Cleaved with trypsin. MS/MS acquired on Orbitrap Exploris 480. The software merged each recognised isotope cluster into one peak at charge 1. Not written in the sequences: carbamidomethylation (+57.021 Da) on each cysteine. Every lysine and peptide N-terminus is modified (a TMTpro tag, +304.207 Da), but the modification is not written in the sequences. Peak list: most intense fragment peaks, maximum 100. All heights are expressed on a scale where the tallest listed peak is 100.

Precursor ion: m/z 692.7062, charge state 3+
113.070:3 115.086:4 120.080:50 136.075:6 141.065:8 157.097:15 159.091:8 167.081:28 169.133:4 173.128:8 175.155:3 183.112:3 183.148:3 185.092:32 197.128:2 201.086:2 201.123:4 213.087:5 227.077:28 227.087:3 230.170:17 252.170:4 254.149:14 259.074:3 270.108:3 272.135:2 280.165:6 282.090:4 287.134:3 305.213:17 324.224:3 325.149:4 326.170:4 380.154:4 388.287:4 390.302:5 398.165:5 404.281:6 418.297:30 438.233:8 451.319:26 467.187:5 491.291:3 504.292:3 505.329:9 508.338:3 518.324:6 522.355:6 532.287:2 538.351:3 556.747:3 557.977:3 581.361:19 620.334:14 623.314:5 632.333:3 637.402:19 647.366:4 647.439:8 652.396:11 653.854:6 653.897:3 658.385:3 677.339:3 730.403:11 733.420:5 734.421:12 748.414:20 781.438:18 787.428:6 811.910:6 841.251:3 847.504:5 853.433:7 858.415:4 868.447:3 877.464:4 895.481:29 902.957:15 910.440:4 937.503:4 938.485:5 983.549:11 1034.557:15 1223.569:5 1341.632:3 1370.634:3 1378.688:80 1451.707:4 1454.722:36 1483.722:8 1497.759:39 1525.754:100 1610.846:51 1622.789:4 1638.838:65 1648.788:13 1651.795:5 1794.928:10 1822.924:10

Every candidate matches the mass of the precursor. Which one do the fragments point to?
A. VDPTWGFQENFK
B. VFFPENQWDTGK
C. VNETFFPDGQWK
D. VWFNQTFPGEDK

Select C (VNETFFPDGQWK). Totals of matched b and y ions: 2 for A, 5 for B, 9 for C and 2 for D.

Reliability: 99%
What each peak is: 451.319 = y1 | 637.402 = y2 | 937.503 = y5 | 1034.557 = y6 | 404.281 = b1 | 518.324 = b2 | 647.366 = b3 | 748.414 = b4 | 895.481 = b5 | 730.403 = b4-H2O | 877.464 = b5-H2O | 120.080 = imm F | 159.091 = imm W | 305.213 = cleaved tag